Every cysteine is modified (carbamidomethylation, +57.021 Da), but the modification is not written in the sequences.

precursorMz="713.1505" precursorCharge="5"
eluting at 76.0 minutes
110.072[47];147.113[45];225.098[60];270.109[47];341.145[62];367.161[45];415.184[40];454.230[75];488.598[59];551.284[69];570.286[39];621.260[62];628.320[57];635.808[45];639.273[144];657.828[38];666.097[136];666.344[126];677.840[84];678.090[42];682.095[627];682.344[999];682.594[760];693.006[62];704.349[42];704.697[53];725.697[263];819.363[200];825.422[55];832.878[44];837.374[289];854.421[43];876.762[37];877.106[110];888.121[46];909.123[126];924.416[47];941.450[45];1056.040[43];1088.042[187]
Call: HSPTSEPTPPGDALPPVSSPHTHRGYQPTPAM[Oxidation]AK [90%]
Calculated monoisotopic mass: 3560.7107 Da
Share of listed intensity explained: 38%
Species: Homo sapiens
Neutral mass: 3560.716 Da
Order not shown by the fragments: H1-S2, P3-E6, P7-T8, P10-G11, D12-L14, P15-V17, P20-A33
Peak labels: immonium H 110.072, y1 147.113, b2 225.098, int. PGD 270.109, int. PGDA 341.145, int. PPGD 367.161, int. PTSE 415.184, int. PGDAL 454.230, int. PPGDAL 551.284, b6-18 621.260, b6 639.273, y12-18^2+ 677.840, y20^3+ 725.697, b8-18 819.363, y23^3+ 825.422, b8 837.374, y15^2+ 854.421, y25^3+ 876.762, y26^3+ 909.123, y17^2+ 941.450, y20-64^2+ 1056.040, y20^2+ 1088.042

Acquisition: The sample comes from Homo sapiens. Sample conditions: method: Q Exactive, LC-MS/MS. Proteins were cut into peptides with trypsin. Fragmentation mode: HCD.